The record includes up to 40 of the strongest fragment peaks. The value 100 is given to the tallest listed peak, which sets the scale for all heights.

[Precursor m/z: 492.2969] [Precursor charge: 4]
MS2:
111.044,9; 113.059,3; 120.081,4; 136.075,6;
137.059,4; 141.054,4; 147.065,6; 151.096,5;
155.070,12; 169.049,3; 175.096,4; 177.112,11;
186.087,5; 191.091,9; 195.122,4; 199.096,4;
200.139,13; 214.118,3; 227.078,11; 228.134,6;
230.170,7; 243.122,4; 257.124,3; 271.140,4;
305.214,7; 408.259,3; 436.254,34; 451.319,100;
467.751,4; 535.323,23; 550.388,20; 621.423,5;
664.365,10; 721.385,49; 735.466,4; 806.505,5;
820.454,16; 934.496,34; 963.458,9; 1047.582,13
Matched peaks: 451.32 -> y1, 550.39 -> y2, 621.42 -> y3, 735.47 -> y4, 806.51 -> y5, 436.25 -> b1, 535.32 -> b2, 664.37 -> b3, 721.39 -> b4, 820.45 -> b5, 934.50 -> b6, 1047.58 -> b7, 408.26 -> a1, 186.09 -> AN internal, 200.14 -> NI-CO internal, 214.12 -> VN internal, 228.13 -> NI internal, 257.12 -> ANA internal, 271.14 -> GVN internal, 305.21 -> tag ion
Assignment: [TMTpro]-MVEGVNILANAVK[TMTpro] (prob. 0.99)
Elemental formula: C75[13C]14H154N18[15N]4O24S; Mass error: +0.3 ppm; Share of listed intensity explained: 74%; Bonds covered: 12 of 12; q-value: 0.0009; Order taken from the database: none

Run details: Protease used: trypsin. MS instrument: Orbitrap Exploris 480. Peaks come from MaxQuant's processed lists, in which most multiply charged fragments are given as 1+.